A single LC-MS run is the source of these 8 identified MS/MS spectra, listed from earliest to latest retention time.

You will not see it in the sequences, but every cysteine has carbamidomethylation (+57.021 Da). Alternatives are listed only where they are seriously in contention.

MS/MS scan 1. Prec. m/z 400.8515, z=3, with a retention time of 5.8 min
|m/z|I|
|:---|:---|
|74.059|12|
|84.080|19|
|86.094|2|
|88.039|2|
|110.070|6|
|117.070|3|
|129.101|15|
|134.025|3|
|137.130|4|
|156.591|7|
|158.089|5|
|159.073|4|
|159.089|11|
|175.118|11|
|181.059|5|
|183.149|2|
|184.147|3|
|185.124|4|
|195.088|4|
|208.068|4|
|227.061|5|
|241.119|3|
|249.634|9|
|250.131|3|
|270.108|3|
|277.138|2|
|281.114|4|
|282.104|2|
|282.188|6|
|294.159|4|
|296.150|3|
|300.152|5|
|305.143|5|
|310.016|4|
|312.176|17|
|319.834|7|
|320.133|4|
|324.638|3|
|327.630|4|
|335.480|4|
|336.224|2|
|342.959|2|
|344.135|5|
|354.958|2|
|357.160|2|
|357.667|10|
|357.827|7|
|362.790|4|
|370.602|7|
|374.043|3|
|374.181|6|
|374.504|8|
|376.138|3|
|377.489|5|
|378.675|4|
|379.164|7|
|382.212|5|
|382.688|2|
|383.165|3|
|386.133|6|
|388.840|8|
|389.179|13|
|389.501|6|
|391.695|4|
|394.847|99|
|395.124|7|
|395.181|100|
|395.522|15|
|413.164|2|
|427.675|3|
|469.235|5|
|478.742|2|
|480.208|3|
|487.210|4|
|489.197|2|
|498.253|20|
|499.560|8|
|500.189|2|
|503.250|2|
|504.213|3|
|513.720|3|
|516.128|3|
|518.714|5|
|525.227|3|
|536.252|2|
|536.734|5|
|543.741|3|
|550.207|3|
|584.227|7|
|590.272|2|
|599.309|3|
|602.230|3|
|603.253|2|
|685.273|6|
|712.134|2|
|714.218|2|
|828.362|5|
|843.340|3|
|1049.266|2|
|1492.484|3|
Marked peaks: 175.118 = y1 | 312.176 = y2 | 156.591 = y2^2 | 498.253 = y3 | 249.634 = y3^2 | 599.309 = y4 | 300.152 = y4^2 | 357.667 = y5^2 | 828.362 = y6 | 478.742 = y7^2 | 536.252 = y8^2 | 487.210 = b4 | 602.230 = b5 | 513.720 = b8^2 | 158.089 = y1-NH3 | 241.119 = y3-NH3^2 | 227.061 = b2-H2O | 584.227 = b5-H2O | 685.273 = b6-H2O | 394.847 = precursor-H2O^3 | 395.181 = precursor-NH3^3 | 74.059 = imm T | 84.080 = imm K-NH3 | 88.039 = imm D | 110.070 = imm H | 159.089 = imm W
Peptide: EDKNDTWHR - 99%
PTMs: none; Formula: C50H73N17O18; Calculated monoisotopic mass: 1199.5319 Da; Order not fixed by the main ion series: none

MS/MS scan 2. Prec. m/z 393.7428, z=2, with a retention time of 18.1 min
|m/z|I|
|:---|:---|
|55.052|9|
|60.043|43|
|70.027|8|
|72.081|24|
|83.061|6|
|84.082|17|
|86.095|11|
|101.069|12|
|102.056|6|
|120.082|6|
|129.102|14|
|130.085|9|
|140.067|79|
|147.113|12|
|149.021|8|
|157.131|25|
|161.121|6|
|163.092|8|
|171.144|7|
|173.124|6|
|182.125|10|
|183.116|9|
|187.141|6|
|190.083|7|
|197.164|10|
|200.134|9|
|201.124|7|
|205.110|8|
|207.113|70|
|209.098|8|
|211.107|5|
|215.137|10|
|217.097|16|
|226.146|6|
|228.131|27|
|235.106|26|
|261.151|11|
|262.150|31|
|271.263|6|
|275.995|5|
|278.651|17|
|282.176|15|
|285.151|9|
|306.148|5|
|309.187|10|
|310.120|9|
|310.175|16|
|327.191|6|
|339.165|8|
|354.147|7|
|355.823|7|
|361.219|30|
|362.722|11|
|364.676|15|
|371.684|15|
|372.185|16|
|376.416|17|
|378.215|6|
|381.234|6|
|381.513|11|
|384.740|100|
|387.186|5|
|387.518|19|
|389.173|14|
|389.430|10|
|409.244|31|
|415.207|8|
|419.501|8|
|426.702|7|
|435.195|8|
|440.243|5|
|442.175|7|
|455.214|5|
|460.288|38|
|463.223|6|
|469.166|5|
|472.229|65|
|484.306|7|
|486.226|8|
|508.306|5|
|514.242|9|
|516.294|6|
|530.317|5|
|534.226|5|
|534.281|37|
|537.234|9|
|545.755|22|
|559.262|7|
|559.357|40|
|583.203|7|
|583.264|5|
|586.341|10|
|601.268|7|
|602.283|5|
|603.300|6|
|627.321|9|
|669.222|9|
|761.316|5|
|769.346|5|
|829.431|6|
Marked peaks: 262.150 = y2 | 361.219 = y3 | 460.288 = y4 | 559.357 = y5 | 228.131 = b2 | 211.107 = b2-NH3 | 309.187 = b3-H2O | 310.175 = b3-NH3 | 409.244 = b4-NH3 | 508.306 = b5-NH3 | 384.740 = precursor-H2O^2 | 60.043 = imm S | 72.081 = imm V
Peptide: QVVVVSR - 90%
PTMs: none; Formula: C34H63N11O10; Calculated monoisotopic mass: 785.4759 Da; Protein: NADP-dependent alkenal double bond reductase P2 (L484_020362, W9S476); Protein positions: 337-343; Order not fixed by the main ion series: Q1-V2, S6-R7

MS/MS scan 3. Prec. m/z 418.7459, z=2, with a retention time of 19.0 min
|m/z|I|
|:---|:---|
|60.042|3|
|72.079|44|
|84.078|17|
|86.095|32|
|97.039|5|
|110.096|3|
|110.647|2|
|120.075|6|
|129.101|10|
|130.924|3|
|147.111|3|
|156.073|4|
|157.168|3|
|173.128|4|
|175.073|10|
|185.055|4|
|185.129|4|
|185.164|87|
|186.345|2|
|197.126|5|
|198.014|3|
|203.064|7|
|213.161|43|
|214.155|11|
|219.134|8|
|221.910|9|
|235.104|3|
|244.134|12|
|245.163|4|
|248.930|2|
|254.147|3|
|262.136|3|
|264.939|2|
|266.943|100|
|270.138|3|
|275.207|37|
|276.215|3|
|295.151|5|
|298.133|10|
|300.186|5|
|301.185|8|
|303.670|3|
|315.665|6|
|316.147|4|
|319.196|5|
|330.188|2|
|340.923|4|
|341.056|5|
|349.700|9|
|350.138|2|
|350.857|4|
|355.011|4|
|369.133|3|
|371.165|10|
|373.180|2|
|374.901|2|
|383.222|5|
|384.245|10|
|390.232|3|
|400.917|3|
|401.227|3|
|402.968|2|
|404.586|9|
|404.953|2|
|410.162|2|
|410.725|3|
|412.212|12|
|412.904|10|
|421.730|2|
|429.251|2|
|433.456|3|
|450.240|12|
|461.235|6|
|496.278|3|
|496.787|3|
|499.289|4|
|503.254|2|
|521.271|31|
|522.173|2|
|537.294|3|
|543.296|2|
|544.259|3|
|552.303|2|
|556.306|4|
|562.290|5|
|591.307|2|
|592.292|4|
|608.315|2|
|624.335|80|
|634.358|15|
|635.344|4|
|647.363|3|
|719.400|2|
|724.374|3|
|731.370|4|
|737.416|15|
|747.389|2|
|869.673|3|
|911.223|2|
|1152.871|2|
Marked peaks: 147.111 = y1 | 275.207 = y2 | 390.232 = y3 | 537.294 = y4 | 624.335 = y5 | 737.416 = y6 | 213.161 = b2 | 300.186 = b3 | 562.290 = b5 | 129.101 = y1-H2O | 303.670 = y5-H2O^2 | 719.400 = y6-H2O | 429.251 = b4-H2O | 185.164 = a2 | 72.079 = imm V | 86.095 = imm L/I
Peptide: VISFDKK - 99%
PTMs: none; Formula: C39H65N9O11; Calculated monoisotopic mass: 835.4804 Da; Protein: Protein vip1 (L484_017758, W9RDT5); Protein positions: 155-161; Order not fixed by the main ion series: none

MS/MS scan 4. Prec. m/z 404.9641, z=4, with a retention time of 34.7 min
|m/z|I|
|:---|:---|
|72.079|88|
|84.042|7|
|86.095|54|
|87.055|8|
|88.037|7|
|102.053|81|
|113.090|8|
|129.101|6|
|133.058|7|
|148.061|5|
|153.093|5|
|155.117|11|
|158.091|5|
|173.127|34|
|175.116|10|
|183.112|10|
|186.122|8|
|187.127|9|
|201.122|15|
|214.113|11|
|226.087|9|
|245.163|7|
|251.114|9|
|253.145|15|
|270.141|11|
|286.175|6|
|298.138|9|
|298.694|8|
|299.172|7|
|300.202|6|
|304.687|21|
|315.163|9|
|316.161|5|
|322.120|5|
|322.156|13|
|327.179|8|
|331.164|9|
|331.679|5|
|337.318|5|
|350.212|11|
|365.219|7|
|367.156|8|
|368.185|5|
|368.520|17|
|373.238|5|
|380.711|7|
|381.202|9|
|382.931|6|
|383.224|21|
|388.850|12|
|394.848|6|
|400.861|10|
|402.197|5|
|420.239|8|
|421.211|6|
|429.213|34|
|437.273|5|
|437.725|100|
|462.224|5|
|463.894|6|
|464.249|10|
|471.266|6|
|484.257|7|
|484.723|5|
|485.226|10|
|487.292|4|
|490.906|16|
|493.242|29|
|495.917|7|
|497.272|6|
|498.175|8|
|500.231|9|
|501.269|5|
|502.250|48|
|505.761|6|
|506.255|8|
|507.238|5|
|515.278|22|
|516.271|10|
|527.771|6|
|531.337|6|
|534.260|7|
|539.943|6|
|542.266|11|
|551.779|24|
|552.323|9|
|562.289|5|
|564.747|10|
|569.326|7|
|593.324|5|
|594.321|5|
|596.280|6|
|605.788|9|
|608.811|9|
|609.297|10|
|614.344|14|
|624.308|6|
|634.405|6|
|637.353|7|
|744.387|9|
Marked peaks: 175.116 = y1 | 331.164 = y5^2 | 380.711 = y6^2 | 437.725 = y7^2 | 502.250 = y8^2 | 551.779 = y9^2 | 368.185 = y9^3 | 608.811 = y10^2 | 201.122 = b2 | 515.278 = b5 | 614.344 = b6 | 158.091 = y1-NH3 | 429.213 = y7-NH3^2 | 493.242 = y8-H2O^2 | 183.112 = b2-H2O | 270.141 = b3-H2O | 383.224 = b4-H2O | 497.272 = b5-H2O | 173.127 = a2 | 315.163 = internal SIN | 402.197 = internal SSIN | 72.079 = imm V | 86.095 = imm L/I | 87.055 = imm N | 102.053 = imm E
Peptide: LSSINVENVESNRR - 99%
PTMs: none; Formula: C65H113N23O25; Calculated monoisotopic mass: 1615.8278 Da; Order not fixed by the main ion series: L1-S2, S3-I4, E10-R13

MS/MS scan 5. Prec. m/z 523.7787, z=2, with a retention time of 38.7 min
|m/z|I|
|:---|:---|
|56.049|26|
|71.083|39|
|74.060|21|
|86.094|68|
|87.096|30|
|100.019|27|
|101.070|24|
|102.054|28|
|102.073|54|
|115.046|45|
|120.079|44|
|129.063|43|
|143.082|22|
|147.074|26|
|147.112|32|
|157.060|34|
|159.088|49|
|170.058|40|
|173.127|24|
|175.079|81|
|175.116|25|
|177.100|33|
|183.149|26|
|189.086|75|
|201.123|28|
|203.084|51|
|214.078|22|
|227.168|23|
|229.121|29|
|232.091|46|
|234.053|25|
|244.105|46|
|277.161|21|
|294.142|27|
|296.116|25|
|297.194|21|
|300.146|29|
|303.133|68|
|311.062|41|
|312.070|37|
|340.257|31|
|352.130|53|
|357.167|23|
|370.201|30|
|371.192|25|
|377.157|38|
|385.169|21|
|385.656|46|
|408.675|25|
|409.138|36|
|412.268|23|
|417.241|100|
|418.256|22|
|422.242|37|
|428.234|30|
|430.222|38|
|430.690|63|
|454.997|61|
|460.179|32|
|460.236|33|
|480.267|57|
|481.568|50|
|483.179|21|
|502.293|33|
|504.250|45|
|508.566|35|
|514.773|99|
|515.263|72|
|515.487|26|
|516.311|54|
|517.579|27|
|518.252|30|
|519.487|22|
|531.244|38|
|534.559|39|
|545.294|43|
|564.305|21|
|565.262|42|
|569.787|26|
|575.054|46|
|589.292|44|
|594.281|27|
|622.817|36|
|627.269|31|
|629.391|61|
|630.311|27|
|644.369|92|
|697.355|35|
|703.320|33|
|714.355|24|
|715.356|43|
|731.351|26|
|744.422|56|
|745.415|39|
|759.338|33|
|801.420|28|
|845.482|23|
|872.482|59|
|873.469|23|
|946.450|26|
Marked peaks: 175.116 = y1 | 417.241 = y3 | 516.311 = y4 | 629.391 = y5 | 744.422 = y6 | 872.482 = y8 | 480.267 = y9^2 | 232.091 = b3 | 303.133 = b4 | 531.244 = b6 | 630.311 = b7 | 759.338 = b8 | 428.234 = y8-NH3^2 | 157.060 = b2-H2O | 214.078 = b3-H2O | 147.074 = a2 | 731.351 = a8 | 514.773 = precursor-H2O^2 | 515.263 = precursor-NH3^2 | 86.094 = imm L/I | 102.054 = imm E
Peptide: SSGADLVEIR - 99%
PTMs: none; Formula: C43H75N13O17; Calculated monoisotopic mass: 1045.5404 Da; Protein: Bifunctional 3-dehydroquinate dehydratase/shikimate dehydrogenase (L484_006716, W9RA22); Protein positions: 17-26; Order not fixed by the main ion series: none

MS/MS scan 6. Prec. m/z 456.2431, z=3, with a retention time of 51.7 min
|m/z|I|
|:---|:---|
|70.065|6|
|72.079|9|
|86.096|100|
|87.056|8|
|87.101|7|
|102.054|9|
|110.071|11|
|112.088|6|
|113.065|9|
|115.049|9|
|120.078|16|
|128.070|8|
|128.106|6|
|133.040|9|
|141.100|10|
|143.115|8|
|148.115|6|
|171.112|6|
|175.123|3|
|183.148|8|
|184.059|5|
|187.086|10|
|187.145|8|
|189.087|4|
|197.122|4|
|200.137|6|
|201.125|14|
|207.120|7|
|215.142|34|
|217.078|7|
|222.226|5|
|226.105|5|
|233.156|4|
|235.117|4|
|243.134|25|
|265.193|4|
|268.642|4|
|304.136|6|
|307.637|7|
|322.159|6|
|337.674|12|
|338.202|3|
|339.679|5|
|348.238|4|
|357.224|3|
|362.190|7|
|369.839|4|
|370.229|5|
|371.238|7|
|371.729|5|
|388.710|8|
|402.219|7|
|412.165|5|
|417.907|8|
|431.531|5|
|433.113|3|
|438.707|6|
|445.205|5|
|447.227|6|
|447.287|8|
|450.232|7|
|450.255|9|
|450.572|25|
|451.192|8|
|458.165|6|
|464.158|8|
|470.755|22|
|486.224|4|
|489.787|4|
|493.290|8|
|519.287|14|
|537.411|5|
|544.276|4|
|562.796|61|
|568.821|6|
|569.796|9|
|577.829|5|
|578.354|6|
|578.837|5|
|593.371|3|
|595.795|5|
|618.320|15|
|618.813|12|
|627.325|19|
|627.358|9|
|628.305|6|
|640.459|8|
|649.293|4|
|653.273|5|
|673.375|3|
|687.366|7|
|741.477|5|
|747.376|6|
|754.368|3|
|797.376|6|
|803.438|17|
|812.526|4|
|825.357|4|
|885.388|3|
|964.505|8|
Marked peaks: 803.438 = y7 | 402.219 = y7^2 | 470.755 = y8^2 | 519.287 = y9^2 | 562.796 = y10^2 | 627.325 = y11^2 | 243.134 = b2 | 618.320 = y11-H2O^2 | 618.813 = y11-NH3^2 | 322.159 = b6-H2O^2 | 215.142 = a2 | 450.232 = precursor-H2O^3 | 450.572 = precursor-NH3^3 | 171.112 = internal GL | 235.117 = internal PH | 451.192 = internal ESPH | 70.065 = imm P | 72.079 = imm V | 86.096 = imm L/I | 102.054 = imm E | 110.071 = imm H | 112.088 = imm R-NH3 | 120.078 = imm F | 87.101 = imm L/I M+1
Peptide: LESPHPDVGLFR - 90%
PTMs: none; Formula: C62H95N17O18; Calculated monoisotopic mass: 1365.7041 Da; Protein: Protein TolB (L484_023906, W9RDL6); Protein positions: 395-406; Order not fixed by the main ion series: P6-R12

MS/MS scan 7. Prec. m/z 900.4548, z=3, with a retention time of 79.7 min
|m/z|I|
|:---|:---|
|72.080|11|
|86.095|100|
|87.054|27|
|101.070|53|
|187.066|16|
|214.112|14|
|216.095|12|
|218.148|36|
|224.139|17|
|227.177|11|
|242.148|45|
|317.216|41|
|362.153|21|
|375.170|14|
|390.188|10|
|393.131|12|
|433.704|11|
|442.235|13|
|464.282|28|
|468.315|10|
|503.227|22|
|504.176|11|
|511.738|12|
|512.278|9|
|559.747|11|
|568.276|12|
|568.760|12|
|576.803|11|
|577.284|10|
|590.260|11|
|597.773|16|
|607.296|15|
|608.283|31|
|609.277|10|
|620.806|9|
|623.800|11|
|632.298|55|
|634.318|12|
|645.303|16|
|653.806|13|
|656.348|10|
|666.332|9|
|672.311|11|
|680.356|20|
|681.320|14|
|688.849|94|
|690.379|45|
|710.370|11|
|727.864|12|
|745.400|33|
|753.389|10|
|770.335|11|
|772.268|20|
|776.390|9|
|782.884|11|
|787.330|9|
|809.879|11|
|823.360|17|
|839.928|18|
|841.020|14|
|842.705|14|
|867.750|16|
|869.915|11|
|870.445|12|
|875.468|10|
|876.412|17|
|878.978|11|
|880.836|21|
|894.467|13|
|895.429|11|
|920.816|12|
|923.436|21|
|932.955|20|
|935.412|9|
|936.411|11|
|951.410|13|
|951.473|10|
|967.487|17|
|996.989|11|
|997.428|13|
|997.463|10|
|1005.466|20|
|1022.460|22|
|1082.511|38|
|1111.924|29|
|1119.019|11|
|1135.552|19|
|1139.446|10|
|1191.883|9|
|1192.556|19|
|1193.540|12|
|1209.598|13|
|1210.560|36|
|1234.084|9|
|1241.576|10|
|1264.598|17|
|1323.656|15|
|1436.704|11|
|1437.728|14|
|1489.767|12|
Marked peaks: 218.148 = y2 | 317.216 = y3 | 464.282 = y4 | 690.379 = y6 | 967.487 = y8 | 1082.511 = y9 | 1210.560 = y10 | 1323.656 = y11 | 608.283 = b5 | 823.360 = b7 | 951.410 = b8 | 1022.460 = b9 | 511.738 = b9^2 | 1135.552 = b10 | 568.276 = b10^2 | 632.298 = b11^2 | 688.849 = b12^2 | 1489.767 = b13 | 745.400 = b13^2 | 1192.556 = y10-H2O | 1193.540 = y10-NH3 | 710.370 = y12-NH3^2 | 590.260 = b5-H2O | 503.227 = b9-NH3^2 | 623.800 = b11-NH3^2 | 996.989 = b17-NH3^2 | 216.095 = internal TN | 242.148 = internal LQ | 468.315 = internal LQLL | 72.080 = imm V | 86.095 = imm L/I | 87.054 = imm N | 101.070 = imm Q
Peptide: EHNQVTNQALQLLQDNYPEFVAK - 99%
PTMs: none; Formula: C119H183N33O39; Calculated monoisotopic mass: 2698.3351 Da; Protein: Patellin-3 (L484_008304, W9RNQ0); Protein positions: 439-461; Order not fixed by the main ion series: E1-V5, T6-N7, N16-Y17, P18-E19, A22-K23

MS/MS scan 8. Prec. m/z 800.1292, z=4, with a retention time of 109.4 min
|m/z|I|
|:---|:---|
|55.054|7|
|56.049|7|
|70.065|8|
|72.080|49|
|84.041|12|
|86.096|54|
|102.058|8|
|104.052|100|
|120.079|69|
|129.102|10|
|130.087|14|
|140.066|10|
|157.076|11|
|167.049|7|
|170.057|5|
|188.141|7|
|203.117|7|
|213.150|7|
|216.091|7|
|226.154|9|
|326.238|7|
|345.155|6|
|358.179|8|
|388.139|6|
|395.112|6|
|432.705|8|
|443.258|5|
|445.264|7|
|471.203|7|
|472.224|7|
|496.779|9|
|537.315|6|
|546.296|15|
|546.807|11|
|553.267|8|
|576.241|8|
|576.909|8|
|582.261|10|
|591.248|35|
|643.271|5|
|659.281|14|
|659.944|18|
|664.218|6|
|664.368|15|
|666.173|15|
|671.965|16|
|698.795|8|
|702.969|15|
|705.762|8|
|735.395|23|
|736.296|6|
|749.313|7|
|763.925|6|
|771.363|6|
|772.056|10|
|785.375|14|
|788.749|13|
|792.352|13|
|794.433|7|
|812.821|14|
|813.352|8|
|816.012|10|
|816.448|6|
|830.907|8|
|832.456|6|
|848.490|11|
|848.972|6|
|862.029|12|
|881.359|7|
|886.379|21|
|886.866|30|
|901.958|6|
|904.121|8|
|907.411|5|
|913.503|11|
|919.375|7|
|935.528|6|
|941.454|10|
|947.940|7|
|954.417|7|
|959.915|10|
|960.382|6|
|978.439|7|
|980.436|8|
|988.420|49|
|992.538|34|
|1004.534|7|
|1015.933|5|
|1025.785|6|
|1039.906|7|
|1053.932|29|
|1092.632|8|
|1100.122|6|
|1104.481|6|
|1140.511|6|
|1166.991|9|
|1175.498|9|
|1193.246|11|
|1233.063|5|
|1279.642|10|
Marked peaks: 664.368 = y5 | 735.395 = y6 | 848.490 = y7 | 935.528 = y8 | 992.538 = y9 | 496.779 = y9^2 | 546.296 = y10^2 | 1279.642 = y12 | 830.907 = y15^2 | 886.379 = b19^2 | 591.248 = b19^3 | 959.915 = b20^2 | 988.420 = b21^2 | 659.281 = b21^3 | 1053.932 = b22^2 | 702.969 = b22^3 | 1175.498 = b25^2 | 129.102 = y1-H2O | 130.087 = y1-NH3 | 1166.991 = b25-NH3^2 | 345.155 = internal GMVG | 72.080 = imm V | 86.096 = imm L/I | 104.052 = imm M | 120.079 = imm F
Peptide: LKHGGDDDRGNSGGGGGSFFGMVGSLAQEFLK - 90%
PTMs: none; Formula: C137H209N41O46S; Calculated monoisotopic mass: 3196.4996 Da; Protein: Peptidase C14 caspase domain-containing protein (L484_019225, W9QR00); Protein positions: 282-313; Order not fixed by the main ion series: L1-G17, S18-F19, Q28-K32

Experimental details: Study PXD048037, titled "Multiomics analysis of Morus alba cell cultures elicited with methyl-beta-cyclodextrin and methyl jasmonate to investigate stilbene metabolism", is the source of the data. Source organism: Morus alba. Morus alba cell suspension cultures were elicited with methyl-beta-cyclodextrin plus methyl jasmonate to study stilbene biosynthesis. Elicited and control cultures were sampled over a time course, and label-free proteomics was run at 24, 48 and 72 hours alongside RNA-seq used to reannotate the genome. Recorded for this sample: material: suspension culture cells; extract: total protein, phenol extraction, tryptic digest. Proteins were digested with trypsin. Run on 6550 iFunnel Q-TOF LC/MS, fragmented with CID.